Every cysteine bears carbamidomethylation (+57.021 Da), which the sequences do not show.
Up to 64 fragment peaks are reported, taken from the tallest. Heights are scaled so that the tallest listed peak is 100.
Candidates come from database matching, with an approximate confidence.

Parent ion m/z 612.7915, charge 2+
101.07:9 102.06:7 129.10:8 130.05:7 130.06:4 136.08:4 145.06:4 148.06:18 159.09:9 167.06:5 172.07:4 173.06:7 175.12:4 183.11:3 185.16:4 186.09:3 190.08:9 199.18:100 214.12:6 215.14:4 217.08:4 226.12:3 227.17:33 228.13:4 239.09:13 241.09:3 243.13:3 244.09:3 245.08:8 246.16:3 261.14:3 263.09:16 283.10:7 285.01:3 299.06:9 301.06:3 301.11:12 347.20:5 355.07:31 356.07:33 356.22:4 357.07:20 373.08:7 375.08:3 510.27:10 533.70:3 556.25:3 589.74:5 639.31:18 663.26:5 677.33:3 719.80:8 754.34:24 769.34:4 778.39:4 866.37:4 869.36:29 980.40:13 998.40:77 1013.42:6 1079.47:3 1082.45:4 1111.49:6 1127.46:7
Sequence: LIEDN(deam)EYTAR, 0.99
Chemical formula: C52H81N13O21
Mass error: +1.2 ppm
Share of listed intensity explained: 52%
Cleavages seen: 9 of 9
Measured neutral mass: 1223.568 Da
Order not fixed by the main ion series: none
Peak labels: 199.18 = a2, 998.40 = y8, 227.17 = b2, 869.36 = y7, 754.34 = y6, 639.31 = y5, 980.40 = y8-H2O, 510.27 = y4, 245.08 = internal ED, 102.06 = immonium E, 1111.49 = y9, 347.20 = y3, 175.12 = y1, 136.08 = immonium Y, 215.14 = internal IE-CO, 217.08 = internal ED-CO, 356.22 = b3, 243.13 = internal IE, 246.16 = y2, 556.25 = y9++

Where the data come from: Sample: Homo sapiens. The sample: material: prostate tissue (FFPE radical prostatectomy); extract: whole cell protein extract, SAX fractionated; method: Super-SILAC spike-in reference, Q Exactive. Digestion protease: trypsin. Fragmentation by HCD.